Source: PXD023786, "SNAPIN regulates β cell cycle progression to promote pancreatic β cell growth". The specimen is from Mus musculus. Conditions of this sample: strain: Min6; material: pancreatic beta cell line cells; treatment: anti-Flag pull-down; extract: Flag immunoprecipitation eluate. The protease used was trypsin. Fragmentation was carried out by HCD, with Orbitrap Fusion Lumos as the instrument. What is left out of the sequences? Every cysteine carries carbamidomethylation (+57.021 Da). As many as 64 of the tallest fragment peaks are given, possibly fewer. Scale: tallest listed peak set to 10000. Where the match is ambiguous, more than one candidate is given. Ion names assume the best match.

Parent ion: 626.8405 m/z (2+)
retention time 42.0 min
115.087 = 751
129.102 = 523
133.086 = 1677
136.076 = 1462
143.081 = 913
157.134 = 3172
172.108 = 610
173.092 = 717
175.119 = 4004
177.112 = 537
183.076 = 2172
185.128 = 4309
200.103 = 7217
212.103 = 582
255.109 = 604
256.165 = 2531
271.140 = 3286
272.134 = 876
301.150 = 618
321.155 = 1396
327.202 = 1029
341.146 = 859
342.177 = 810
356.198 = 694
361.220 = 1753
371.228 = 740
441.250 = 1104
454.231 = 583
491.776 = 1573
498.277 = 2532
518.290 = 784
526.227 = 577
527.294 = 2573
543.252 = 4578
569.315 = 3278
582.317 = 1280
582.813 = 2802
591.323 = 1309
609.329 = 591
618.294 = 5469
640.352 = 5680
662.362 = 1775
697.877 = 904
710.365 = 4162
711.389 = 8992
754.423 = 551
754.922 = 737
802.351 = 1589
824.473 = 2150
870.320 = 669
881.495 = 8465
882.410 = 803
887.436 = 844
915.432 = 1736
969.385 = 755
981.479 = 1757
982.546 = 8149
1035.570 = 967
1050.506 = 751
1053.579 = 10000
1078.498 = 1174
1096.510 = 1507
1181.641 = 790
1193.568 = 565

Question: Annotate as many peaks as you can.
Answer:
  115.087 int. AA-28
  143.081 int. AA
  157.134 int. LA-28
  172.108 a2
  173.092 int. AT
  175.119 y1
  183.076 b2-17
  185.128 int. LA
  200.103 b2
  256.165 int. LAA
  271.140 b3
  301.150 int. QAT
  327.202 int. LAAA
  356.198 y7^2
  361.220 y3
  441.250 y9^2
  491.776 y10^2
  498.277 y4
  518.290 y11-18^2
  527.294 y11^2
  569.315 y5
  582.317 y12-18^2
  582.813 y12-17^2
  591.323 y12^2
  640.352 y6
  711.389 y7
  824.473 y8
  881.495 y9
  982.546 y10
  1035.570 y11-18
  1053.579 y11
  1181.641 y12

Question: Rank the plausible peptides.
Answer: AQATGLAAAHSVR [0.99]

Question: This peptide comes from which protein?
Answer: Biogenesis of lysosome-related organelles complex 1 subunit 3 (Bloc1s3, Q5U5M8), residues 142 to 154.

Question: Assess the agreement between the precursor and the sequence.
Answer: Calculated m/z 626.8415 implies an error of -1.5 ppm.